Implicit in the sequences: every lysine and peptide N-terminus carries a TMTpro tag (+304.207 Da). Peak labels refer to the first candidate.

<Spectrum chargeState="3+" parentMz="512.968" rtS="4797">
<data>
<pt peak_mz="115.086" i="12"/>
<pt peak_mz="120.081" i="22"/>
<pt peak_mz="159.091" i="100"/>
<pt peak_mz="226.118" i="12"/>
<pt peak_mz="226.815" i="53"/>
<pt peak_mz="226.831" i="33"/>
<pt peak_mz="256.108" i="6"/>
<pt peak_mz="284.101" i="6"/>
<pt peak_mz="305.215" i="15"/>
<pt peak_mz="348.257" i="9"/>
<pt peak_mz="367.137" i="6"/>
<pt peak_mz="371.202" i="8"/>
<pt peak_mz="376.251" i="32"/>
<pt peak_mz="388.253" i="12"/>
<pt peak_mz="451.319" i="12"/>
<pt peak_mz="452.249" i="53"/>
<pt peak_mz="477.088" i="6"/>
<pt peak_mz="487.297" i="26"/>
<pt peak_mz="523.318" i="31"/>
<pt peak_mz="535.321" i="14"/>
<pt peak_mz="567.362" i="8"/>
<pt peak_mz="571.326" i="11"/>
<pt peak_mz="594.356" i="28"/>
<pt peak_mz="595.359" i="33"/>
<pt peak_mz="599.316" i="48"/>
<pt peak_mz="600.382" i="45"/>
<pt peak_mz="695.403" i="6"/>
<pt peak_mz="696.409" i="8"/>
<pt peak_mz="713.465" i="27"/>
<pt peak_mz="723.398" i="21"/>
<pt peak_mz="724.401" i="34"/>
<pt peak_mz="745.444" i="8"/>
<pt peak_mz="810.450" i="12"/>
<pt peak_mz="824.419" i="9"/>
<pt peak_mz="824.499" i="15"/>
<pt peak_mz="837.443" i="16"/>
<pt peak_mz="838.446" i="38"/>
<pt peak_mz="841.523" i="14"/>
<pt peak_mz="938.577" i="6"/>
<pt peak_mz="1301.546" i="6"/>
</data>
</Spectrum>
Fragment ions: 487.30 (y4) | 600.38 (y5 +L) | 713.47 (y6 +I) | 841.52 (y7 +Q) | 938.58 (y8 +P) | 452.25 (b1 +M[Oxidation]) | 599.32 (b2 +F) | 824.42 (b4 +PQ) | 371.20 (y3-NH3) | 824.50 (y7-NH3) | 535.32 (b2-CH4SO) | 571.33 (a2) | 120.08 (immonium F) | 305.22 (cleaved tag)
Peptide call: M[Oxidation]FPQILVNVR 99%
Modifications: oxidation on M1; Elemental formula: C64[13C]7H118N16[15N]2O17S; Calculated monoisotopic mass: 1535.8819 Da; Bonds covered: 6 of 9; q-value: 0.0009

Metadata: Protease for the digest: trypsin. Instrument for these spectra: Orbitrap Fusion Lumos.